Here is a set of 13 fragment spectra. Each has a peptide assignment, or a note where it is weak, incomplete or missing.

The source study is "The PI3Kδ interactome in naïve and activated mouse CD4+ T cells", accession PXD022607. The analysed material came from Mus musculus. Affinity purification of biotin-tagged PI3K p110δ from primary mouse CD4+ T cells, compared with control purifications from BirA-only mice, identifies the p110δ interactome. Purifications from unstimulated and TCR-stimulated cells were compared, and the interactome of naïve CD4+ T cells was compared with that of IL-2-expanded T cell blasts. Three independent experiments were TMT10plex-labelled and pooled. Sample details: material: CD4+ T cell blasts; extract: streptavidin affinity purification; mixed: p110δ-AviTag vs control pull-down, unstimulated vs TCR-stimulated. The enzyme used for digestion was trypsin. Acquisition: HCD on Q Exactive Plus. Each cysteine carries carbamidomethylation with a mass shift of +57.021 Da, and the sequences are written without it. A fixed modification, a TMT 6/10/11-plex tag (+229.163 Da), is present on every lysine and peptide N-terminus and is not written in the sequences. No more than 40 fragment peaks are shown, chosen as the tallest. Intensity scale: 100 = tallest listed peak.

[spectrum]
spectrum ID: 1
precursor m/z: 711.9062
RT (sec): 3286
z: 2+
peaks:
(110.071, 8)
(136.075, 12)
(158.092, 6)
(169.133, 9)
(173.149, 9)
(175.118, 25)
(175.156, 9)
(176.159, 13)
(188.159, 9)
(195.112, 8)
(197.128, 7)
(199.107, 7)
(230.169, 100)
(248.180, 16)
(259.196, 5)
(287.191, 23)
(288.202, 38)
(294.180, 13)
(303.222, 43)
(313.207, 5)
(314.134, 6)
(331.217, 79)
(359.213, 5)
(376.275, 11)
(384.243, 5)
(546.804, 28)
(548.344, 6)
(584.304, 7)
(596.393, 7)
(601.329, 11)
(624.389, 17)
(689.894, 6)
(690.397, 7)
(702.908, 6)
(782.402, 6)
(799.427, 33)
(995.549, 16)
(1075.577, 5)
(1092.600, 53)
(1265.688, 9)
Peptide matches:
  TPPVPTPSEIR (prob. 99%)
Annotated peaks:
y1: 175.118
y2: 288.202
y5: 601.329
y7: 799.427
y9: 995.549
y10: 1092.600
y10^2: 546.804
b1: 331.217
b4: 624.389
y1-17: 158.092
y5-17: 584.304
y7-17: 782.402
y10-17: 1075.577
a1: 303.222
a4: 596.393
p-18^2: 702.908
int. PV-28: 169.133
int. PP: 195.112
int. PV: 197.128
int. PT: 199.107
int. PPV: 294.180
int. PSE: 314.134
whole tag: 230.169

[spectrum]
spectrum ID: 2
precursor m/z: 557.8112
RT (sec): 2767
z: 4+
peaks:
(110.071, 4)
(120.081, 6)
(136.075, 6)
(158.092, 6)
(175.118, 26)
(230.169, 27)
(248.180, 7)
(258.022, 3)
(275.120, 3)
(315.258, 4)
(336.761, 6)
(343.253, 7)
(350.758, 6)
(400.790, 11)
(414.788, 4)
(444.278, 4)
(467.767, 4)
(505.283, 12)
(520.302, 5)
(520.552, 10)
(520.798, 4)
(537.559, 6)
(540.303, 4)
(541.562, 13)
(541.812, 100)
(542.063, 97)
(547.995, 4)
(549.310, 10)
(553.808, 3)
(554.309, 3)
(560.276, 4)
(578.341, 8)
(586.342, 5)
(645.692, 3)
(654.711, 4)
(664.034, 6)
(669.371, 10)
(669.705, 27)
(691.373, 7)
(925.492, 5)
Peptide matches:
  LKQM(ox)EDEKNSFR (prob. 90%)
Annotated peaks:
y1: 175.118
y6^2: 505.283
b1: 343.253
b2^2: 350.758
b3^2: 414.788
y1-17: 158.092
a1: 315.258
p-64^4: 541.812
immonium F: 120.081
whole tag: 230.169
p-64^4 isotope: 542.063

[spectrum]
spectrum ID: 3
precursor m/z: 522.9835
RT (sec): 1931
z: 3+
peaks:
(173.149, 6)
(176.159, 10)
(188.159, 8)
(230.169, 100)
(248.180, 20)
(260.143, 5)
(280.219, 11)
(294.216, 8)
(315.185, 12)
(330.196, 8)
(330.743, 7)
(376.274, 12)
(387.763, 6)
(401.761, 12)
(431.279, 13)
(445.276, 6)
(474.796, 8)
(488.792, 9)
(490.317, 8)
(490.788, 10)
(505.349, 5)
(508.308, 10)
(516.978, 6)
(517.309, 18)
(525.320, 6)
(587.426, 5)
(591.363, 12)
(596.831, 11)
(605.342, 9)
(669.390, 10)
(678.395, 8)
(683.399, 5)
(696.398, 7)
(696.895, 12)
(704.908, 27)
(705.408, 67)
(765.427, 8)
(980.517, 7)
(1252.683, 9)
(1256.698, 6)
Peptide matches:
  KTNSSTNK (prob. 99%)
Annotated peaks:
y1: 376.274
y2: 490.317
y3: 591.363
y4: 678.395
y5: 765.427
y7: 980.517
b1: 587.426
b1^2: 294.216
b3^2: 401.761
b4^2: 445.276
b5^2: 488.792
p-18^3: 516.978
p-17^3: 517.309
whole tag: 230.169

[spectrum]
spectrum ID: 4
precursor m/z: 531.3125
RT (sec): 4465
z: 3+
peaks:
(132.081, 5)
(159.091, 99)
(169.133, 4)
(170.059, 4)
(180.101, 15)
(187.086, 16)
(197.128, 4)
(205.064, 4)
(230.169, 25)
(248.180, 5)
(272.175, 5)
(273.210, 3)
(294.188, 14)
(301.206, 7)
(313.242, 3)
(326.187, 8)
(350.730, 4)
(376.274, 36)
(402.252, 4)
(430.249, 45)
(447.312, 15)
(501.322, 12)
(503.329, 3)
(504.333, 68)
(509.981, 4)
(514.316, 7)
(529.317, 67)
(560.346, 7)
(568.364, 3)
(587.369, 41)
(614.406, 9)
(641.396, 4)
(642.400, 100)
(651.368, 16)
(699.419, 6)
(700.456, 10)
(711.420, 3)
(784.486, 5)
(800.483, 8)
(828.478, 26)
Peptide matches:
  AEVLWLM(ox)GAK (prob. 99%)
Annotated peaks:
y1: 376.274
y2: 447.312
y3: 504.333
y4: 651.368
y4^2: 326.187
b1: 301.206
b2: 430.249
b3: 529.317
b4: 642.400
b5: 828.478
y4-64: 587.369
y4-64^2: 294.188
y5-64: 700.456
a1: 273.210
a2: 402.252
a3: 501.322
a4: 614.406
a5: 800.483
p-64^3: 509.981
int. M(ox)G: 205.064
immonium W: 159.091
whole tag: 230.169

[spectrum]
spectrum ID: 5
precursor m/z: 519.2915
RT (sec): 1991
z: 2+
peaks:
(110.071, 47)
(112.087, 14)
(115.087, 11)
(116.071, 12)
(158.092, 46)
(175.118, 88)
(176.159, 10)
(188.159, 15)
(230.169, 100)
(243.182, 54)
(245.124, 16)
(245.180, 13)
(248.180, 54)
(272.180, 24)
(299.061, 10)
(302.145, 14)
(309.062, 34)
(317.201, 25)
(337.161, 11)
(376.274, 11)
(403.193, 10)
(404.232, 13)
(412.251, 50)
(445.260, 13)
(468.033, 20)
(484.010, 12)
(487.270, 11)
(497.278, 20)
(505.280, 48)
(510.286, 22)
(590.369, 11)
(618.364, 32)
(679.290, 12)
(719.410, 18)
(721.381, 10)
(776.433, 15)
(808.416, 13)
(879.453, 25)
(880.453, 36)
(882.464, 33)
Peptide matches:
  SSTLTGSR (prob. 99%)
Annotated peaks:
y1: 175.118
y7: 721.381
b1: 317.201
b2: 404.232
b3: 505.280
b4: 618.364
b5: 719.410
b6: 776.433
y1-17: 158.092
y2-17: 245.124
y3-17: 302.145
y4-17: 403.193
b3-18: 487.270
a4: 590.369
p-18^2: 510.286
immonium R-17: 112.087
whole tag: 230.169

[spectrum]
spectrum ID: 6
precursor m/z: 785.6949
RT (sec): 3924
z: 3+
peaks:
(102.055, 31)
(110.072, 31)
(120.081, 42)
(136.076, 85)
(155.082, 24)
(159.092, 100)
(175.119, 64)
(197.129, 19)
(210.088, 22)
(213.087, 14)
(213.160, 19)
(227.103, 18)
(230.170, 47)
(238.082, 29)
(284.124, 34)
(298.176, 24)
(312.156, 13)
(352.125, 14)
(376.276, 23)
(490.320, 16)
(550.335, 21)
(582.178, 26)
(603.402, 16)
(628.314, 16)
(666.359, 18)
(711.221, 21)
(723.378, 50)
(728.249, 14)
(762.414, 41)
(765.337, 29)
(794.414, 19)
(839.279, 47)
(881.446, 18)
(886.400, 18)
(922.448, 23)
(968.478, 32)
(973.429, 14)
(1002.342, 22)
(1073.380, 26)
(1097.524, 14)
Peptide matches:
  M(ox)AEDEESPGELCPDVLYR (prob. 60%)
Annotated peaks:
y1: 175.119
y4: 550.335
y6: 762.414
y7: 922.448
b4-64: 628.314
b6-64: 886.400
b7-64: 973.429
int. PGE: 284.124
int. PDV: 312.156
immonium E: 102.055
immonium Y: 136.076
whole tag: 230.170

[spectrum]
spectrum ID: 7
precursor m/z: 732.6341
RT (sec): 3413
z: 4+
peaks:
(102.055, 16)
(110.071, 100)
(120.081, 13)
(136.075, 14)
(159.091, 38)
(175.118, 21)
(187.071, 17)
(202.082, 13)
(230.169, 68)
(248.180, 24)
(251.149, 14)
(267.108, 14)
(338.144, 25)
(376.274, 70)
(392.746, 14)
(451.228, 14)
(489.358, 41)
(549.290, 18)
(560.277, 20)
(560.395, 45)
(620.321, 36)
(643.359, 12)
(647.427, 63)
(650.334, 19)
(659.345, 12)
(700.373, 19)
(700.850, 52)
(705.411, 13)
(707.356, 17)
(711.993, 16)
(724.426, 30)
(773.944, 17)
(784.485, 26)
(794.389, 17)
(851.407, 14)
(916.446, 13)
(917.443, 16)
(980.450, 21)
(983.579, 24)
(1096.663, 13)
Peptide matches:
  M(ox)TATGSGENSTVAEHLIAQHSAIK (prob. 99%)
Annotated peaks:
y1: 376.274
y2: 489.358
y3: 560.395
y4: 647.427
y5: 784.485
y5^2: 392.746
y7: 983.579
y8: 1096.663
y12^2: 773.944
b3: 549.290
b4: 650.334
b5: 707.356
b6: 794.389
b7: 851.407
b8: 980.450
b5-64: 643.359
int. GE: 187.071
int. NS: 202.082
int. HL: 251.149
int. EH: 267.108
int. AEH: 338.144
int. AEHL: 451.228
immonium E: 102.055
immonium H: 110.071
whole tag: 230.169

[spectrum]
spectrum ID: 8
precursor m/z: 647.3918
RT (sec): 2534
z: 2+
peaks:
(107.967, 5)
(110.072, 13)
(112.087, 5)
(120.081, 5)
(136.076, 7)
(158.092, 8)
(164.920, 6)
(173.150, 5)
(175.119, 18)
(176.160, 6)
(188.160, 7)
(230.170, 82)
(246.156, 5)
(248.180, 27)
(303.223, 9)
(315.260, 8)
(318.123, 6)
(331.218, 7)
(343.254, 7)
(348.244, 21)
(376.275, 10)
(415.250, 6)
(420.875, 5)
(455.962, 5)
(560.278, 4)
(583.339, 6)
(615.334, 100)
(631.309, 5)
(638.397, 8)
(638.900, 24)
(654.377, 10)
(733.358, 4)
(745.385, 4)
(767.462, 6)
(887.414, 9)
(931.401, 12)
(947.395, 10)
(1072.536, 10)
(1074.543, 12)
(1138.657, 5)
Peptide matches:
  ATGTASSLK (prob. 60%)
  GSSRGRSK at M+1 (prob. 5%)
The evidence is split between these peptides.
Annotated peaks for the leading candidate:
y1: 376.275
p-18^2: 638.397
whole tag: 230.170

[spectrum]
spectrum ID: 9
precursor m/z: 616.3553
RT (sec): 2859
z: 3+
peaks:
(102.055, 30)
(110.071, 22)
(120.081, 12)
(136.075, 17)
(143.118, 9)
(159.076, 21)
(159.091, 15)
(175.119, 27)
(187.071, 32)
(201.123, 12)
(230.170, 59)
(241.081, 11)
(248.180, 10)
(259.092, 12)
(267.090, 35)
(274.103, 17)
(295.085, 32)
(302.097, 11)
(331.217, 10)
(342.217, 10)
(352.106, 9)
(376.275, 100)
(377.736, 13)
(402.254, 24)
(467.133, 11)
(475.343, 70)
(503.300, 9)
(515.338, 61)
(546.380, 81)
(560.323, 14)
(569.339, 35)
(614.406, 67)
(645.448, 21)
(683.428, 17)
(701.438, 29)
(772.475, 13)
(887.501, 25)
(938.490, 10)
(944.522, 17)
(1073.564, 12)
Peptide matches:
  TALVSADGEEVAVK (prob. 99%)
Annotated peaks:
y1: 376.275
y2: 475.343
y3: 546.380
y4: 645.448
b1: 331.217
b2: 402.254
b3: 515.338
b4: 614.406
b5: 701.438
b6: 772.475
b7: 887.501
b8: 944.522
b9: 1073.564
b5-18: 683.428
int. SA: 159.076
int. AD: 187.071
int. EE-18: 241.081
int. EE: 259.092
int. SAD: 274.103
int. DGE: 302.097
immonium E: 102.055
whole tag: 230.170

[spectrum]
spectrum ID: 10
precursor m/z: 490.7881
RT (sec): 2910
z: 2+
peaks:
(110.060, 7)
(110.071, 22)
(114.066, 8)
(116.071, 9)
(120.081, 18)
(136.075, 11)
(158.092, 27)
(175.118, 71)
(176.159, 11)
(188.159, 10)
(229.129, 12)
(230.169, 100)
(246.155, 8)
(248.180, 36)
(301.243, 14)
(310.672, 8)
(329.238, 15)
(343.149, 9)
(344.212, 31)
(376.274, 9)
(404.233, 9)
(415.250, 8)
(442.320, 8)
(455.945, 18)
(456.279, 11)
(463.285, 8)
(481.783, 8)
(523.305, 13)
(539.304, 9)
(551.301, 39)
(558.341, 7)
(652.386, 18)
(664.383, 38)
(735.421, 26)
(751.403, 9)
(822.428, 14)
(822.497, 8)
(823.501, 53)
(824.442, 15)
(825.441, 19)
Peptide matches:
  SSFLAAR (prob. 95%)
Annotated peaks:
y1: 175.118
y2: 246.155
b2: 404.233
b3: 551.301
b4: 664.383
b5: 735.421
y1-17: 158.092
y2-17: 229.129
a3: 523.305
p-18^2: 481.783
immonium F: 120.081
whole tag: 230.169

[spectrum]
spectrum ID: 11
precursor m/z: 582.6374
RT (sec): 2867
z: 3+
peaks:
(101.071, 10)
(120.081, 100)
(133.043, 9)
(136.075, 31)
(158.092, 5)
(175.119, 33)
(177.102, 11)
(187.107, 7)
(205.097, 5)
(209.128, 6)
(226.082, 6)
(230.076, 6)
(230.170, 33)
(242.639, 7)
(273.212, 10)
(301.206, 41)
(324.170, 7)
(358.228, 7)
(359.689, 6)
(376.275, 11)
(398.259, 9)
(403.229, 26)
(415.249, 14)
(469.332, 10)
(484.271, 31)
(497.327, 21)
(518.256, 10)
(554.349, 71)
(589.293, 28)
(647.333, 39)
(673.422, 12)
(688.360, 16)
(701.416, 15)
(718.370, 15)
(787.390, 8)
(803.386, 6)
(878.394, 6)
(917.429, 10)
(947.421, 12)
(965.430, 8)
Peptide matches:
  APVGFQNDVADVER (prob. 99%)
Annotated peaks:
y1: 175.119
y3: 403.229
y4: 518.256
y5: 589.293
y6: 688.360
y7: 803.386
y8: 917.429
b1: 301.206
b2: 398.259
b3: 497.327
b4: 554.349
b5: 701.416
y1-17: 158.092
a1: 273.212
a3: 469.332
a5: 673.422
int. GF-28: 177.102
int. GF: 205.097
int. ND: 230.076
immonium Q: 101.071
immonium F: 120.081
whole tag: 230.170

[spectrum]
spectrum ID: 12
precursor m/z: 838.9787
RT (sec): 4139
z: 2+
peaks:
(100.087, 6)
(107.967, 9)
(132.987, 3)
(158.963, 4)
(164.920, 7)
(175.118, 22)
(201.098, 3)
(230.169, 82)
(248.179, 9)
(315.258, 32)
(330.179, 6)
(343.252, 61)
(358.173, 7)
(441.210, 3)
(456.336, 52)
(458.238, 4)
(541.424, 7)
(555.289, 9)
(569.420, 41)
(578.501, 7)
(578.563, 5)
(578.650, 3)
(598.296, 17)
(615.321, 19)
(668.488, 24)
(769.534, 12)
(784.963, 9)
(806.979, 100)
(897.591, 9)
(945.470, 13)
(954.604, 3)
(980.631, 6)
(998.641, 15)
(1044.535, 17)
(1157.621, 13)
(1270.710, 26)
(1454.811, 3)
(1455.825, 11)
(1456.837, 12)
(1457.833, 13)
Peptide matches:
  ILIVTQTPPYM(ox)R (prob. 99%)
Annotated peaks:
y1: 175.118
b1: 343.252
b2: 456.336
b3: 569.420
b4: 668.488
b5: 769.534
b6: 897.591
b7: 998.641
y5-64: 615.321
y8-64: 945.470
y10-64: 1157.621
y11-64: 1270.710
b7-18: 980.631
a1: 315.258
a3: 541.424
p-64^2: 806.979
int. PPY: 358.173
whole tag: 230.169

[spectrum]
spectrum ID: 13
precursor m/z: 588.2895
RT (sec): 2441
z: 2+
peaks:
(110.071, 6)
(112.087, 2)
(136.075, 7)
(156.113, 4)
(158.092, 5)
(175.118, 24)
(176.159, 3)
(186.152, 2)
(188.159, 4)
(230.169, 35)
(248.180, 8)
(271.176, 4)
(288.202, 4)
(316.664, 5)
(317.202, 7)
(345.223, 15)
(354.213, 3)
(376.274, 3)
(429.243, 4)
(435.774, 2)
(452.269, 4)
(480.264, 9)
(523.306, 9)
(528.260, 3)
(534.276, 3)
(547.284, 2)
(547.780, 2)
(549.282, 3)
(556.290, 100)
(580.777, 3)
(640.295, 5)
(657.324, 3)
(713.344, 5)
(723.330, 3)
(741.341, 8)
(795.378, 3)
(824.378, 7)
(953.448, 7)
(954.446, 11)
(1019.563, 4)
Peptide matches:
  SYCTM(ox)IR (prob. 99%)
Annotated peaks:
y1: 175.118
y2: 288.202
b1: 317.202
b2: 480.264
b3: 640.295
b4: 741.341
y1-17: 158.092
y2-17: 271.176
y6-64: 795.378
b4-18: 723.330
b5-64: 824.378
a2: 452.269
a4: 713.344
p-64^2: 556.290
immonium R-17: 112.087
immonium Y: 136.075
whole tag: 230.169